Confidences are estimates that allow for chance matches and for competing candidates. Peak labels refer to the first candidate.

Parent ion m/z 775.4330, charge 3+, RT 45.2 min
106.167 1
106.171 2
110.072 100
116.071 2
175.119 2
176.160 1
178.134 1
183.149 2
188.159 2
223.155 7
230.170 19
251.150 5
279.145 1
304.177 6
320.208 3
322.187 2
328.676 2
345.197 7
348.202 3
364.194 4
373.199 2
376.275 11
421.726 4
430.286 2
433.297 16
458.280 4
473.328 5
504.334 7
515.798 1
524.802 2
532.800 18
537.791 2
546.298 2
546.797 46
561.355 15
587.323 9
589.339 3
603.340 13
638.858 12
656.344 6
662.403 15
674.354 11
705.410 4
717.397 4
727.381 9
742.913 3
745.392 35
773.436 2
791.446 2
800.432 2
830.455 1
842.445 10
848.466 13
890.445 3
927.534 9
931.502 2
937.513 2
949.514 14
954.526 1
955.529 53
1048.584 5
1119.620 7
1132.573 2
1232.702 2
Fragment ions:
376.275: y1+ +K(tmt)
433.297: y2+ +G
504.334: y3+ +A
561.355: y4+ +G
662.403: y5+ +T
791.446: y6+ +E
848.466: y7+ +G
949.514: y8+ +T
1048.584: y9+ +V
1119.620: y10+ +A
1232.702: y11+ +I
345.197: b1+ +(tmt)-D
458.280: b2+ +I
587.323: b3+ +E
674.354: b4+ +S
745.392: b5+ +A
842.445: b6+ +P
955.529: b7+ +L
546.797: b8++ +H
603.340: b9++ +I
638.858: b10++ +A
773.436: y6-H2O+
830.455: y7-H2O+
931.502: y8-H2O+
656.344: b4-H2O+
727.381: b5-H2O+
937.513: b7-H2O+
537.791: b8-H2O++
430.286: a2+
717.397: a5+
927.534: a7+
223.155: int LH-CO
251.150: int LH
322.187: int HIA
348.202: int PLH
110.072: Imm-H
230.170: intact tag
Assignment: (tmt)-DIESAPLHIAVTGETGAGK(tmt)
Estimated probability: 99%
Formula: C96[13C]8H172N24[15N]2O33; Calculated mass: 2323.2789 Da; Precursor error: -0.8 ppm; Share of listed intensity explained: 85%; Protein match: T-cell-specific guanine nucleotide triphosphate-binding protein 1 (Tgtp1, Q62293)

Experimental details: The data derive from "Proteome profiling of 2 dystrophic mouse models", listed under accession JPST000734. Species of origin: Mus musculus. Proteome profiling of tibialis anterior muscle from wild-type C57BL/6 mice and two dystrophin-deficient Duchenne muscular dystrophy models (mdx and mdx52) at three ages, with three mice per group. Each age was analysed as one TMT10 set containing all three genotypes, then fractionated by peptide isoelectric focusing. The peptides result from digestion with trypsin. Acquisition details: instrument Q Exactive, fragmentation HCD.